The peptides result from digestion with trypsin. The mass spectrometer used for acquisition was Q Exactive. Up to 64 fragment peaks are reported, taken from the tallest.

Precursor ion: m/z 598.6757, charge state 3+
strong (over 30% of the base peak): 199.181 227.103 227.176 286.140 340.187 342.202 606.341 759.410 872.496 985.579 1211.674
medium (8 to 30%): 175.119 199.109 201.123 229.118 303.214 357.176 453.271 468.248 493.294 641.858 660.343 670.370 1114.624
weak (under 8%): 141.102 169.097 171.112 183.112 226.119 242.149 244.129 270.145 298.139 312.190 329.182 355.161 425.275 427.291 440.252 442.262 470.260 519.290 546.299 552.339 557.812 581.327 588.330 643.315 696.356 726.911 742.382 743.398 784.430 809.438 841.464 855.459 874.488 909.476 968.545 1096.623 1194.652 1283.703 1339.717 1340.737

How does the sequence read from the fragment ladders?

A neutral mass of 1793.005 Da follows from the precursor at m/z 598.6757 with charge 3+.

Take water plus a proton (19.018) as the start and read the y series from the C-terminus:
y1 175.119: +156.101 = R
y2 303.214: +128.095 = K
y4 546.299: +243.085 = possibly D + Q, or E + N, or G + W
y5 660.343: +114.044 = N
y6 759.410: +99.067 = V
y7 872.496: +113.086 = L/I
y8 985.579: +113.083 = L/I
y9 1114.624: +129.045 = E
y10 1211.674: +97.050 = P
Intact peptide (MH+) less the final y ion: 582.34 = a stretch that the mass alone does not identify

The b ladder begins at 1.007 (a proton) and is read from the N-terminus:
b2 227.176: +226.169 = a gap consistent with L/I + L/I
b3 342.202: +115.026 = D
b? 809.438: +467.236 = a stretch that the mass alone does not identify

Between the cleavages of b 342.202 and y 1211.674, by the precursor mass: 241.14 = possibly L/I + Q

From these steps alone: [gap 226.169]D[gap 241.14]PELLVN[gap 243.085]KR. L = Leu or Ile.

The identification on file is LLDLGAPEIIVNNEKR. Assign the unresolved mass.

- LL: calculated 226.168, observed 226.169
- LGA: calculated 241.143, observed 241.14
- NE: calculated 243.086, observed 243.085
The whole peptide comes to 1793.005 Da, against 1793.005 measured.

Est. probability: 99%
Annotated peaks: 175.119 = y1, 303.214 = y2, 546.299 = y4, 660.343 = y5, 759.410 = y6, 872.496 = y7, 985.579 = y8, 493.294 = y8++, 1114.624 = y9, 557.812 = y9++, 1211.674 = y10, 606.341 = y10++, 641.858 = y11++, 670.370 = y12++, 726.911 = y13++, 784.430 = y14++, 227.176 = b2, 342.202 = b3, 809.438 = b8, 643.315 = y5-NH3, 742.382 = y6-NH3, 968.545 = y8-NH3, 1194.652 = y10-NH3, 199.181 = a2, 141.102 = internal AP-CO, 169.097 = internal AP, 171.112 = internal LG, 199.109 = internal PE-CO, 201.123 = internal LD-CO, 226.119 = internal GAP, 227.103 = internal PE, 229.118 = internal LD, 242.149 = internal LGA, 286.140 = internal DLG, 298.139 = internal APE, 340.187 = internal PEI, 355.161 = internal GAPE, 357.176 = internal DLGA, 453.271 = internal PEII, 552.339 = internal PEIIV